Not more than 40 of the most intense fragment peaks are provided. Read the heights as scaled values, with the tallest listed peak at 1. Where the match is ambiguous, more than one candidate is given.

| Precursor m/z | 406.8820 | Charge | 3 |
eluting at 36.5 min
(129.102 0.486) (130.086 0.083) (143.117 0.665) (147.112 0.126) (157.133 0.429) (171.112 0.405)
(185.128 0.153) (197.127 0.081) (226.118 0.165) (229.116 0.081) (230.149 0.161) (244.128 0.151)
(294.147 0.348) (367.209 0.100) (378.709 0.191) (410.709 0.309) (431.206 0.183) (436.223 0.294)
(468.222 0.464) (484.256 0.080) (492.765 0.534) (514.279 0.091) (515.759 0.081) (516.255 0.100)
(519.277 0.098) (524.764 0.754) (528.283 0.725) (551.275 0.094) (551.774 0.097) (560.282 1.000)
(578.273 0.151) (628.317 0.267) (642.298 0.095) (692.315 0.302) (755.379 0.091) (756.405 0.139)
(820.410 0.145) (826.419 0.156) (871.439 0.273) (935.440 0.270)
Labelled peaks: {"129.102": "y1-18", "130.086": "y1-17", "143.117": "a2", "147.112": "y1", "157.133": "AL-28 internal", "171.112": "b2", "185.128": "AL internal", "229.116": "LD internal", "230.149": "y2-64", "244.128": "DK internal", "294.147": "y2", "367.209": "y3-64", "378.709": "y6-64^2", "410.709": "y6^2", "431.206": "y3", "436.223": "y7-64^2", "468.222": "y7^2", "492.765": "y8-64^2", "514.279": "y4-64", "515.759": "y8-18^2", "516.255": "y8-17^2", "524.764": "y8^2", "528.283": "y9-64^2", "551.275": "y9-18^2", "551.774": "y9-17^2", "560.282": "y9^2", "578.273": "y4", "628.317": "y5-64", "692.315": "y5", "820.410": "y6", "871.439": "y7-64", "935.440": "y7"}
Proposed peptide: VALDKNFHM[+15.9949]K (firm, 99%)
Molecular formula: C54H87N15O15S | Calculated monoisotopic mass: 1217.6227 Da | Matched intensity: 91% | Backbone bonds with an ion: 9 of 9 | Source protein: Zyxin (ZYX, Q15942) | Residues the ladder does not order: none

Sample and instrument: Sample from Homo sapiens. Fragmentation method: HCD.